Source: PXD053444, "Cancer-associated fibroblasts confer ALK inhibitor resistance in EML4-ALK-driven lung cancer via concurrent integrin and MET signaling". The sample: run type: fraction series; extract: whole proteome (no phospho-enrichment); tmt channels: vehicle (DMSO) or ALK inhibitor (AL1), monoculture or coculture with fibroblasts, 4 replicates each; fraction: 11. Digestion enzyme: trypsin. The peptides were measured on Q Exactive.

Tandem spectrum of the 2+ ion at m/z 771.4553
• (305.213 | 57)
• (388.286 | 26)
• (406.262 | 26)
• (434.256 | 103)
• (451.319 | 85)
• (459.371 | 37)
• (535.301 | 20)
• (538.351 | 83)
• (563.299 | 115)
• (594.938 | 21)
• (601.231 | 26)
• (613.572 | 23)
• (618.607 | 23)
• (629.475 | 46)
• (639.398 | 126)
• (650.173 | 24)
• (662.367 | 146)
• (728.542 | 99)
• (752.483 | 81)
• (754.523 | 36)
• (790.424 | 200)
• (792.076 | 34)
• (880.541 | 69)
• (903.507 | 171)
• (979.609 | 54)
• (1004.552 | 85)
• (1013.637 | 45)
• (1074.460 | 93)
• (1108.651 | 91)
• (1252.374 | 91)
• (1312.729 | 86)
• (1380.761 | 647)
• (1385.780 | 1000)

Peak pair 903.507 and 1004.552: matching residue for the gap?
Between the peaks lies a gap of 101.045, matching threonine (T), for which the residue mass is 101.048.

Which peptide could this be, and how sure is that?
- (+304.21)-EEVQLTSK(+304.21) [99%]

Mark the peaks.
451.319	y1
538.351	y2
639.398	y3
752.483	y4
880.541	y5
979.609	y6
1108.651	y7
434.256	b1
563.299	b2
662.367	b3
790.424	b4
903.507	b5
1004.552	b6
406.262	a1
535.301	a2
305.213	cleaved tag

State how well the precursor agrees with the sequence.
Using the theoretical m/z of 771.4552, one obtains an error of +0.2 ppm.

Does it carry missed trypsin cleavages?
No missed cleavages.

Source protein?
Stalled ribosome sensor GCN1 (GCN1, Q92616), residues 822 to 829.